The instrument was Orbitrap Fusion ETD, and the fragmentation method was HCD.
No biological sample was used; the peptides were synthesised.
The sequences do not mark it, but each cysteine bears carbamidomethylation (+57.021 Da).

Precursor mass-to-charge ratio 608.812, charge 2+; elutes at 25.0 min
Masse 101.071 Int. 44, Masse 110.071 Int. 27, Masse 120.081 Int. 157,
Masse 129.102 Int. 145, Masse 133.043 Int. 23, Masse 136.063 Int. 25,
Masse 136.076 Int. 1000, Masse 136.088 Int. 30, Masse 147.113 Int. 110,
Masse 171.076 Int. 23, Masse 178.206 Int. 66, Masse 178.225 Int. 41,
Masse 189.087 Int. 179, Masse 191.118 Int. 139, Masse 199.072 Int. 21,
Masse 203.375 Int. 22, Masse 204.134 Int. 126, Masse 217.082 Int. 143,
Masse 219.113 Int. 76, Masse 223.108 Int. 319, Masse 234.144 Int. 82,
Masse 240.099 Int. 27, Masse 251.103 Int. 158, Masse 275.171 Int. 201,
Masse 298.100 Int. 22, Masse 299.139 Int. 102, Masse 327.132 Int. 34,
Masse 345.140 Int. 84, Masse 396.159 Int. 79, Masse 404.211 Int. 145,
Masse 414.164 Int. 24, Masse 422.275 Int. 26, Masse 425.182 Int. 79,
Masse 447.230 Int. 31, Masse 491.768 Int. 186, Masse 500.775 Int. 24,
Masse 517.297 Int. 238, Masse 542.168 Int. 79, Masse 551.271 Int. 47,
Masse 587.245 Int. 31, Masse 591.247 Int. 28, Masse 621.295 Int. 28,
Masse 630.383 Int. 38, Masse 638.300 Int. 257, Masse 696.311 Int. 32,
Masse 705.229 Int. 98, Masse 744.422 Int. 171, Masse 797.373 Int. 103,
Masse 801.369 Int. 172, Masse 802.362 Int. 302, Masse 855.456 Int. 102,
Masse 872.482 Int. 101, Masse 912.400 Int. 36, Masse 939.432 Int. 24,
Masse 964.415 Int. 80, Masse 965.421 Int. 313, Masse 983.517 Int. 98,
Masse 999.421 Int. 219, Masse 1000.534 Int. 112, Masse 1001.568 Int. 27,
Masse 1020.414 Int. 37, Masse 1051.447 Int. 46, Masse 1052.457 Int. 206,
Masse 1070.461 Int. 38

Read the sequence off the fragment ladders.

The precursor at m/z 608.812 with charge 2+ has a neutral mass of 1215.609 Da.

Beginning at water plus a proton (19.018), read the y ions from the C-terminus:
y1 147.113: +128.095 = K
y2 204.134: +57.021 = G
y3 275.171: +71.037 = A
y4 404.211: +129.040 = E
y5 517.297: +113.086 = L/I
y6 630.383: +113.086 = L/I
y7 744.422: +114.039 = N
y8 872.482: +128.060 = Q
y9 1000.534: +128.052 = Q
Delta mass, final y ion to intact peptide (MH+): 216.08 = a gap that fits D + T, or E + S (order open)

b series, N-terminal end first, starting from the mass of a proton (1.007):
b2 217.082: +216.075 = a gap that fits D + T, or E + S (order open)
b3 345.140: +128.058 = Q
b5 587.245: +242.105 = a gap that fits N + Q (order open)

So far the sequence reads <216.075>QQNLLEAGK, with masses in place of the unread parts. L stands for leucine or isoleucine, which have the same mass.

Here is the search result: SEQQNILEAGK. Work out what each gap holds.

216.075 = SE (calculated 216.075)
Its calculated mass is 1215.610 Da, and the precursor gives 1215.609.

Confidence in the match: 99%
Explained peaks:
y1: 147.113
y2: 204.134
y3: 275.171
y4: 404.211
y5: 517.297
y6: 630.383
y7: 744.422
y8: 872.482
y9: 1000.534
y9^2: 500.775
b2: 217.082
b3: 345.140
b5: 587.245
y1-18: 129.102
y8-17: 855.456
y9-17: 983.517
y9-18^2: 491.768
b2-18: 199.072
b3-18: 327.132
a2: 189.087
imm(Q): 101.071